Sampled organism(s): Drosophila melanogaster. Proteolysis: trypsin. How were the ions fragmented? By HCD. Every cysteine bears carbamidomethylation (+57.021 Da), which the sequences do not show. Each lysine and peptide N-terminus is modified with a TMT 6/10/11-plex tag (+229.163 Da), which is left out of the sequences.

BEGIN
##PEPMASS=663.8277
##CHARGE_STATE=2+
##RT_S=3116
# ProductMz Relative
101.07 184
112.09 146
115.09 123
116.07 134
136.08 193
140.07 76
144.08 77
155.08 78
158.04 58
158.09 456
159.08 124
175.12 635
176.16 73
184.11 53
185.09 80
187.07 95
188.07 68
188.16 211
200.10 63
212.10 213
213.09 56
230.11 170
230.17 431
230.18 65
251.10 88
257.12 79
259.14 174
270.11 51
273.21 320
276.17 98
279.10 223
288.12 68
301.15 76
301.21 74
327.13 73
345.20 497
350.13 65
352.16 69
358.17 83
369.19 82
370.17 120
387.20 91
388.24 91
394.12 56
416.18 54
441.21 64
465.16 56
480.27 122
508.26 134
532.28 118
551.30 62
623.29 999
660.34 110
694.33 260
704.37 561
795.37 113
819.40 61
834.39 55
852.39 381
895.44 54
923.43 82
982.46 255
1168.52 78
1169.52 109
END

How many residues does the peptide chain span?
Its length is 10 residues.

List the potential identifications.
DYDATGAQTR, very strong

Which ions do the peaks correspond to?
175.12 [y1], 276.17 [y2], 532.28 [y5], 704.37 [y7], 819.40 [y8], 982.46 [y9], 345.20 [b1], 508.26 [b2], 623.29 [b3], 694.33 [b4], 795.37 [b5], 852.39 [b6], 923.43 [b7], 158.09 [y1-NH3], 259.14 [y2-NH3], 387.20 [y3-NH3], 834.39 [b6-H2O], 480.27 [a2], 895.44 [a7], 159.08 [internal TG], 187.07 [internal DA], 200.10 [internal AQ], 212.10 [internal QT-H2O], 230.11 [internal QT], 251.10 [internal YD-CO], 257.12 [internal GAQ], 270.11 [internal DAT-H2O], 279.10 [internal YD], 288.12 [internal DAT], 301.15 [internal AQT], 350.13 [internal YDA], 358.17 [internal TGAQ], 101.07 [imm(Q)], 112.09 [imm(R-NH3)], 136.08 [imm(Y)], 230.17 [intact tag]

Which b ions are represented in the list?
b1, b2, b3, b4, b5, b6 and b7.

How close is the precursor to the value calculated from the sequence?
The calculated m/z equals 663.8280; accordingly, the error equals -0.5 ppm.